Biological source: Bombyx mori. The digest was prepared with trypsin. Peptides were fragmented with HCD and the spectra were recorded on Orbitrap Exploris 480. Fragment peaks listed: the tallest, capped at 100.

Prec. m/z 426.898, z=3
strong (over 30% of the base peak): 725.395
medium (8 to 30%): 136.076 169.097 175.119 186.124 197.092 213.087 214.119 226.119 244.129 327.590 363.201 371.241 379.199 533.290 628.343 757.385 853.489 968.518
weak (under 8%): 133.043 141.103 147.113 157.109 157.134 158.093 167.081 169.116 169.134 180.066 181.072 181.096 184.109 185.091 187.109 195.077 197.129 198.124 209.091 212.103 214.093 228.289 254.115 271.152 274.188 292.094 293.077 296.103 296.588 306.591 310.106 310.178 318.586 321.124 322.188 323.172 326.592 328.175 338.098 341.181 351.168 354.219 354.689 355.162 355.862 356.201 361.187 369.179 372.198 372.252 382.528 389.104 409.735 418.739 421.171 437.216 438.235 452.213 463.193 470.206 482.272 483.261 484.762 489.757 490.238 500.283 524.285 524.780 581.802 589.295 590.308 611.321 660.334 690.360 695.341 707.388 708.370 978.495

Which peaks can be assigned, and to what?
175.119,y1
274.188,y2
371.241,y3
186.124,y3²⁺
500.283,y4
628.343,y5
725.395,y6
363.201,y6²⁺
853.489,y7
968.518,y8
484.762,y8²⁺
533.290,y9²⁺
355.862,y9³⁺
590.308,y10²⁺
214.119,b2
157.109,y1-H2O
158.093,y1-NH3
482.272,y4-H2O
483.261,y4-NH3
611.321,y5-NH3
707.388,y6-H2O
708.370,y6-NH3
354.689,y6-NH3²⁺
418.739,y7-NH3²⁺
524.285,y9-H2O²⁺
524.780,y9-NH3²⁺
581.802,y10-NH3²⁺
197.092,b2-NH3
169.134,int. PV-CO
184.109,int. NP-CO
185.091,int. PD-CO
197.129,int. PV
198.124,int. PQ-CO
212.103,int. NP
213.087,int. PD
226.119,int. PQ
244.129,int. DK
341.181,int. PDK
355.162,int. PQE
438.235,int. PDKP
452.213,int. PQEP
695.341,int. PDKPQE
214.093,int. PD iso1

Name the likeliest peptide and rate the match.
* VNPDKPQEPVR: 99%